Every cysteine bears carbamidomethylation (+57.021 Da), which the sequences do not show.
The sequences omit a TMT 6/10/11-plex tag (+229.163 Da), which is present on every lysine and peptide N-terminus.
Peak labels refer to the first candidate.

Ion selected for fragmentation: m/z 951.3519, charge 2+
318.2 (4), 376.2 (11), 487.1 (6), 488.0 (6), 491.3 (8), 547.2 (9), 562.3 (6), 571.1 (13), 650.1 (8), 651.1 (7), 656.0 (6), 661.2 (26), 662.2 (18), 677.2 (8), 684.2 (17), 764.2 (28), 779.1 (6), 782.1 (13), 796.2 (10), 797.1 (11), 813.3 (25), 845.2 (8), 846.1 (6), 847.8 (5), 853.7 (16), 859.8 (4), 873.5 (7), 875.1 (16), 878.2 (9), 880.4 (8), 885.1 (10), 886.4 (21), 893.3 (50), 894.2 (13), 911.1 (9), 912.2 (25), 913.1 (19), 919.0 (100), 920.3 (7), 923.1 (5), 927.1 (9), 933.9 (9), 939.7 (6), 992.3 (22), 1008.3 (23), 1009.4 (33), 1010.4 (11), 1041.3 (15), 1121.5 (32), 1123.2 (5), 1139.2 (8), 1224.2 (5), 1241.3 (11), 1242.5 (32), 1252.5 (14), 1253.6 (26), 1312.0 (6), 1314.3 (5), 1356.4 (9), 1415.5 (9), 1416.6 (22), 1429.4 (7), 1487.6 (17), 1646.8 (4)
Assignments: 318.2 = y(3)-H3PO4; 487.1 = y(4); 547.2 = b(3); 650.1 = y(5); 661.2 = b(4); 779.1 = y(6); 796.2 = y(7)-H3PO4; 845.2 = b(6); 1008.3 = b(7); 1123.2 = b(8); 1241.3 = y(10); 1252.5 = b(9); 1415.5 = b(10)
Proposed peptide: EGMNPSYDEYADS[Phospho]D
Confidence in the match: 85%
Could also be: none of these, probability 15%
Mods: phosphorylation on S13 | Elemental formula: C73[13C]4H110N16[15N]O35PS | Precursor mass error: -1.1 ppm | Matched intensity: 15% | Bonds covered: 7 of 13 | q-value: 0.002 | Protein: FACT complex subunit SSRP1 (SSRP1, Q08945) | Position in protein: 432-445 | Organism: Homo sapiens | Measured neutral mass: 1900.689 Da | Cleavage: one end was not made by the enzyme | Order not fixed by the main ion series: E1-M3, P5-S6, A11-D14

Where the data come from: The biological material was derived from Homo sapiens. Conditions of this sample: strain: HEK293T; material: cells; extract: phosphopeptide enrichment (Fe-NTA); fraction: 2. The peptides result from digestion with trypsin. Setup: Orbitrap Fusion Lumos, CID. The fragment scans are low resolution (about ±0.5 m/z).